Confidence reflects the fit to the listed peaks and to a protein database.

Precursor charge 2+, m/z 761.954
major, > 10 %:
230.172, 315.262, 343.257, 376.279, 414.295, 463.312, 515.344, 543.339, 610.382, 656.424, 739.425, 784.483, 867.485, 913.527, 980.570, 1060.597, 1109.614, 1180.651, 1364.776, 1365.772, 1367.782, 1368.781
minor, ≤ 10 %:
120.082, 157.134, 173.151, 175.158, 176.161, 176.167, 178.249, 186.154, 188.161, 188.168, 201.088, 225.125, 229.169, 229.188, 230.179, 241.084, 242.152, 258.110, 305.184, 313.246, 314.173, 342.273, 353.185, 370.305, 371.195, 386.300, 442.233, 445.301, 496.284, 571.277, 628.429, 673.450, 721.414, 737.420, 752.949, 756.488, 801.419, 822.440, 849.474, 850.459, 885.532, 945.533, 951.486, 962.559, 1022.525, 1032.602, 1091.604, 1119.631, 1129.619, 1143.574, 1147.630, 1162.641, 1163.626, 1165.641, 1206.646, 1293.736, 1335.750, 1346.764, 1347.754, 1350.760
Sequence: (+229.16)-IAELQEFSK(+229.16) [firm, 99%]
Modifications: a TMT 6/10/11-plex tag on the N-terminus and a TMT 6/10/11-plex tag on K9 | Chemical formula: C64[13C]8H117N13[15N]2O20 | Backbone bonds with an ion: 8 of 8 | Protein: Acetyl-coenzyme A carboxylase carboxyl transferase subunit alpha (accA, B8FTK8) | Protein positions: 18-26 | Organism: Desulfitobacterium hafniense | Measured neutral mass: 1521.893 Da | Residues whose order the peaks leave open: none
Peak labels: 120.082 -> imm F, 201.088 -> AE internal, 230.172 -> cleaved tag, 242.152 -> LQ internal, 258.110 -> QE internal, 314.173 -> AEL internal, 315.262 -> a1, 343.257 -> b1, 353.185 -> ELQ-H2O internal, 371.195 -> ELQ internal, 376.279 -> y1, 386.300 -> a2, 414.295 -> b2, 442.233 -> AELQ internal, 445.301 -> y2-H2O, 463.312 -> y2, 515.344 -> a3, 543.339 -> b3, 610.382 -> y3, 628.429 -> a4, 656.424 -> b4, 721.414 -> y4-H2O, 739.425 -> y4, 752.949 -> precursor-H2O++, 756.488 -> a5, 784.483 -> b5, 849.474 -> y5-H2O, 850.459 -> y5-NH3, 867.485 -> y5, 885.532 -> a6, 913.527 -> b6, 962.559 -> y6-H2O, 980.570 -> y6, 1032.602 -> a7, 1060.597 -> b7, 1091.604 -> y7-H2O, 1109.614 -> y7, 1119.631 -> a8, 1129.619 -> b8-H2O, 1147.630 -> b8, 1162.641 -> y8-H2O, 1163.626 -> y8-NH3, 1180.651 -> y8

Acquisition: The sample was obtained from Desulfitobacterium hafniense DCB-2. Conditions of this sample: strain: DCB-2; material: cells; extract: OFF-Gel peptide fraction; fraction: 02. Proteins were digested with trypsin. Mass spectrometer: Orbitrap Fusion Lumos. Fragmentation method: HCD.